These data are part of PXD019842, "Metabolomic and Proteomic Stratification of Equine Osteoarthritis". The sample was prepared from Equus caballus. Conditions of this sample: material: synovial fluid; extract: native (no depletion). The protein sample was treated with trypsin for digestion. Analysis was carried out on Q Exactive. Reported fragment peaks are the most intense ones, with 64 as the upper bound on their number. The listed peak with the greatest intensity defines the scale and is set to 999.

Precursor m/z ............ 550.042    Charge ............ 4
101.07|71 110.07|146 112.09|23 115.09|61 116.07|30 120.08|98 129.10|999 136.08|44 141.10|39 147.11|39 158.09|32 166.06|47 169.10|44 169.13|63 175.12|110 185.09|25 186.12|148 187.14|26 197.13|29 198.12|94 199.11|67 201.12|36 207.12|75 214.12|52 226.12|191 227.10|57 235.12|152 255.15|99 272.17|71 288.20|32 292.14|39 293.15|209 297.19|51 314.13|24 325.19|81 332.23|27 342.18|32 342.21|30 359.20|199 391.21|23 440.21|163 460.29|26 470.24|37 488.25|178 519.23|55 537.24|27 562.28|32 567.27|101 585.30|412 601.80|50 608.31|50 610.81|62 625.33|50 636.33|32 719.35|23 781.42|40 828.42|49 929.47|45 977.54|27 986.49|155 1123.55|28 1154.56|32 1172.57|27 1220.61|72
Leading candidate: [Carbamidomethyl]-VGKPQVDPVPHGTGSVPESPR (prob. 70%)
Measured neutral mass: 2196.139 Da
Ion assignments:
a1	129.10
y5	585.30
y5^2+	293.15
y3	359.20
int. PQ	226.12
y4	488.25
int. PQVD	440.21
y10	986.49
int. PH	235.12
a2	186.12
Imm-H	110.07
y1	175.12
y2-NH3	255.15
int. PQ-CO	198.12
b3-NH3	325.19
int. PH-CO	207.12
y12	1220.61
Imm-Q	101.07
y2	272.17
int. PE-CO	199.11
int. PV-CO	169.13
y12^2+	610.81
int. PE	227.10
b2	214.12
y12-H2O^2+	601.80
y8	828.42
y9	929.47
b7	781.42
int. PHG	292.14
y4-H2O	470.24
int. PQVDPV	636.33
y1-NH3	158.09
y3-NH3	342.18
y11^2+	562.28
b3	342.21
int. PV	197.13
y11	1123.55
b9	977.54
int. PHGTGS	537.24
int. SP	185.09
int. PES	314.13
b7^2+	391.21
Imm-R-NH3	112.09